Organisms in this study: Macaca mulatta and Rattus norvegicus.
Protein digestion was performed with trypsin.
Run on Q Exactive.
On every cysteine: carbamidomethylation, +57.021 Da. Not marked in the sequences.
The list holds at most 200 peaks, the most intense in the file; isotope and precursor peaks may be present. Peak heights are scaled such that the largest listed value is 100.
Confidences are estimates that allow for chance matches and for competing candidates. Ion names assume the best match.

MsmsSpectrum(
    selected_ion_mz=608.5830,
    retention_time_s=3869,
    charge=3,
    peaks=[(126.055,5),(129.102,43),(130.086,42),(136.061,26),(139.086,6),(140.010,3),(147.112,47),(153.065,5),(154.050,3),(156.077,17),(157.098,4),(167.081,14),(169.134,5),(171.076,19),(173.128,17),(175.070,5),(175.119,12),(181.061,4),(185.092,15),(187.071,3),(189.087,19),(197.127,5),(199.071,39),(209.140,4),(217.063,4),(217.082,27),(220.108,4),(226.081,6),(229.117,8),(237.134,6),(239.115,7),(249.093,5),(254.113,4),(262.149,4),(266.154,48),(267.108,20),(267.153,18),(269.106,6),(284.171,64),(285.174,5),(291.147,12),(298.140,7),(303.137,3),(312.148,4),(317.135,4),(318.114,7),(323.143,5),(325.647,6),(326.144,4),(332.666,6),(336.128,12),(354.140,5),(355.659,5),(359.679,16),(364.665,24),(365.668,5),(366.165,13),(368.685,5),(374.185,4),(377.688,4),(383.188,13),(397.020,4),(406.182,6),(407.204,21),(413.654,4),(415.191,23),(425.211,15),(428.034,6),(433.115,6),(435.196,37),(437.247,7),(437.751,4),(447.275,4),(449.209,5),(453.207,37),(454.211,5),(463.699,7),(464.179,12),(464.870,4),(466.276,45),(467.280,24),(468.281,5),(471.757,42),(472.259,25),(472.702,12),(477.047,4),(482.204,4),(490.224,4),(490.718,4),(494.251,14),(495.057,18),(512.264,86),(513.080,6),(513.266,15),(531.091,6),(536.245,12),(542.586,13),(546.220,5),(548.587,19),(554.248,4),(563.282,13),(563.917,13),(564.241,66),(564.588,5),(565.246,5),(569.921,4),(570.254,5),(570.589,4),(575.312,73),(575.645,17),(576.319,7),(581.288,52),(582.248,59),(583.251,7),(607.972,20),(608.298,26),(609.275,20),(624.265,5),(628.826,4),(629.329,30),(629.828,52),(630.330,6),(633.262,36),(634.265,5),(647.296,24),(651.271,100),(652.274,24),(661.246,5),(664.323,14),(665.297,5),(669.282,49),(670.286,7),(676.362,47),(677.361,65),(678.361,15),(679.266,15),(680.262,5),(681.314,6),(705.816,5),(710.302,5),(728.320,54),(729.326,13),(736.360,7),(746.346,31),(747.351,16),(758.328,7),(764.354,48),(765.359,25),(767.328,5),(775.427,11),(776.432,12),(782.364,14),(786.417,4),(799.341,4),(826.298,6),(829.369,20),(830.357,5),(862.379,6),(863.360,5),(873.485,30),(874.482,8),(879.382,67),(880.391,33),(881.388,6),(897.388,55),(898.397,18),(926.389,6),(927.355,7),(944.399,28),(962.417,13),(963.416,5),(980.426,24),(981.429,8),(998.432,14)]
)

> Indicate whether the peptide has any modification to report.
Yes. Present: oxidation on M10 and phosphorylation on S11.

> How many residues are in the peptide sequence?
The peptide has 15 residues.

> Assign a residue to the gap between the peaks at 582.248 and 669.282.
Between the peaks lies a gap of 87.034, matching serine (S), for which the residue mass is 87.032.

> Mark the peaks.
m/z 147.112: y(1) +K
m/z 284.171: y(2) +H
m/z 512.264: y(4) +PM
m/z 679.266: y(5) +S[Phospho]
m/z 826.298: y(6) +M[Oxidation]
m/z 413.654: y(6) 2+
m/z 927.355: y(7) +T
m/z 464.179: y(7) 2+
m/z 217.082: b(2) +ES
m/z 453.207: b(4) +VH
m/z 582.248: b(5) +E
m/z 669.282: b(6) +S
m/z 782.364: b(7) +I
m/z 897.388: b(8) +D
m/z 998.432: b(9) +T
m/z 129.102: y(1)-H2O
m/z 130.086: y(1)-NH3
m/z 494.251: y(4)-H2O
m/z 581.288: y(5)-H3PO4
m/z 661.246: y(5)-H2O
m/z 291.147: y(5)-H3PO4 2+
m/z 728.320: y(6)-H3PO4
m/z 364.665: y(6)-H3PO4 2+
m/z 829.369: y(7)-H3PO4
m/z 415.191: y(7)-H3PO4 2+
m/z 944.399: y(8)-H3PO4
m/z 472.702: y(8)-H3PO4 2+
m/z 705.816: y(12)-H3PO4 2+
m/z 199.071: b(2)-H2O
m/z 298.140: b(3)-H2O
m/z 435.196: b(4)-H2O
m/z 564.241: b(5)-H2O
m/z 651.271: b(6)-H2O
m/z 326.144: b(6)-H2O 2+
m/z 764.354: b(7)-H2O
m/z 879.382: b(8)-H2O
m/z 980.426: b(9)-H2O
m/z 490.718: b(9)-H2O 2+
m/z 189.087: a(2)
m/z 425.211: a(4)
m/z 209.140: int VH-CO
m/z 229.117: int ID
m/z 237.134: int VH
m/z 239.115: int HE-CO
m/z 267.108: int HE
m/z 269.106: int MH
m/z 336.128: int HES-H2O
m/z 354.140: int HES
m/z 285.174: y(2) isotope
m/z 454.211: b(4) isotope
m/z 513.266: y(4) isotope
m/z 565.246: b(5)-H2O isotope
m/z 583.251: b(5) isotope
m/z 652.274: b(6)-H2O isotope
m/z 670.286: b(6) isotope
m/z 729.326: y(6)-H3PO4 isotope
m/z 765.359: b(7)-H2O isotope
m/z 880.391: b(8)-H2O isotope
m/z 881.388: b(8)-H2O 2nd isotope
m/z 898.397: b(8) isotope
m/z 981.429: b(9)-H2O isotope

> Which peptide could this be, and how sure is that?
ESVHESIDTM[Oxidation]S[Phospho]PMHK
Estimated confidence: 0.99
Lower-ranked matches: none

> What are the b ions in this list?
b2, b4, b5, b6, b7, b8 and b9.

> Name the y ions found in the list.
y1, y2, y4, y5, y6 and y7.

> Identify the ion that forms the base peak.
The peak at m/z 651.271 comes from b(6)-H2O, that is, the first 6 residues (ESVHES), charge 1+ after loss of water.

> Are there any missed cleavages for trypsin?
No, none.